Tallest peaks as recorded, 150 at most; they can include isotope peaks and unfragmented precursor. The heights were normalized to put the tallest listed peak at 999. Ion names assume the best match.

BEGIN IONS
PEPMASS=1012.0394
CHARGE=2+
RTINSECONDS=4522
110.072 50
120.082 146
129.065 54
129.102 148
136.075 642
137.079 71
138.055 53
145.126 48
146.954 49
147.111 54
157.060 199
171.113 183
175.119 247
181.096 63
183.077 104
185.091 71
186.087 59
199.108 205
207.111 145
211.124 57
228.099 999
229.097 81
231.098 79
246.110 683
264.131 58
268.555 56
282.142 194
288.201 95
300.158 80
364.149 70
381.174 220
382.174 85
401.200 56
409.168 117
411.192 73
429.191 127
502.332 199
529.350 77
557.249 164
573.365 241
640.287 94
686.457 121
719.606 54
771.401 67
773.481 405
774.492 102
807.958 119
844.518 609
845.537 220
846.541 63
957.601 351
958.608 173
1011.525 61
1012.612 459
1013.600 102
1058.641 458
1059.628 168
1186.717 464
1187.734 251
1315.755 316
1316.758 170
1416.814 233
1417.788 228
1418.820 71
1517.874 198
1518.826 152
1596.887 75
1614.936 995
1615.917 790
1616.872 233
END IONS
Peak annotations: y1 +R at 175.119 | y2 +L at 288.201 | y4 +TL at 502.332 | y5 +A at 573.365 | y6 +I at 686.457 | y7 +S at 773.481 | y8 +A at 844.518 | y9 +L at 957.601 | y10 +T at 1058.641 | y11 +Q at 1186.717 | y12 +E at 1315.755 | y13 +T at 1416.814 | y14 +T at 1517.874 | y15 +P at 1614.936 | y15++ at 807.958 | b3 +SSA at 246.110 | b4 +Y at 409.168 | y15-H2O at 1596.887 | b2-H2O at 157.060 | b3-H2O at 228.099 | a4 at 381.174 | internal PT-CO at 171.113 | internal PT-H2O at 181.096 | internal PT at 199.108 | internal TE at 231.098 | Imm-Y at 136.075 | Imm-Y iso1 at 137.079 | a4 iso1 at 382.174 | y9 iso1 at 958.608 | y12 iso1 at 1316.758
Peptide: SSAYPTTEQTLASIATLLR
Chance of being right: 99%
Modifications: none
Elemental formula: C88H147N23O31
Precursor mass error: +0.5 ppm
Share of listed intensity explained: 63%
Cleavages seen: 15 of 18
Organism: Mycobacterium tuberculosis
Measured neutral mass: 2022.064 Da

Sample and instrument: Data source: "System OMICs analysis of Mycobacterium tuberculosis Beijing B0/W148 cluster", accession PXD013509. Source organism: Mycobacterium tuberculosis. Sample conditions: material: cells; medium: Middlebrook 7H9 with OADC; extract: whole-cell lysate, in-gel trypsin digest. Digested with trypsin. The peptides were measured on Q Exactive.